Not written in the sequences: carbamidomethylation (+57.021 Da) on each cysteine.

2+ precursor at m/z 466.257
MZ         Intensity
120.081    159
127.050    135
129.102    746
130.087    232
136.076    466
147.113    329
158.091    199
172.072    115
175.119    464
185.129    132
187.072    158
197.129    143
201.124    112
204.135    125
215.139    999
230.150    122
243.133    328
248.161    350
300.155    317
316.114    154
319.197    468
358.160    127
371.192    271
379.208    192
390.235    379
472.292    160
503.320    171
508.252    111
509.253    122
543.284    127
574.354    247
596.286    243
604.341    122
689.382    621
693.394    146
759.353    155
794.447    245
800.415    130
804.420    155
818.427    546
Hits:
1) IEDALAATK 0.99
Modifications: none; Chemical formula: C40H70N10O15; Calculated mass: 930.5022 Da; Share of listed intensity explained: 65%; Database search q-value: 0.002; Neutral mass: 930.499 Da; Residues whose order the peaks leave open: none
Assignments: 129.102 is y1-H2O, 130.087 is y1-NH3, 147.113 is y1, 185.129 is int(AL), 187.072 is int(DA), 215.139 is a2, 230.150 is y2-H2O, 243.133 is b2, 248.161 is y2, 300.155 is int(DAL), 316.114 is int(EDA), 319.197 is y3, 358.160 is b3, 371.192 is int(DALA), 390.235 is y4, 503.320 is y5, 574.354 is y6, 689.382 is y7, 800.415 is y8-H2O, 818.427 is y8

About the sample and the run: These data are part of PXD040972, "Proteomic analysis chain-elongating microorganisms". Sample details: organism: Clostridium kluyveri-dominated enrichment culture; material: cell pellet; medium: mineral medium. Peptides were produced with trypsin as the protease. Mass spectrometer: Q Exactive. Fragmentation method: HCD.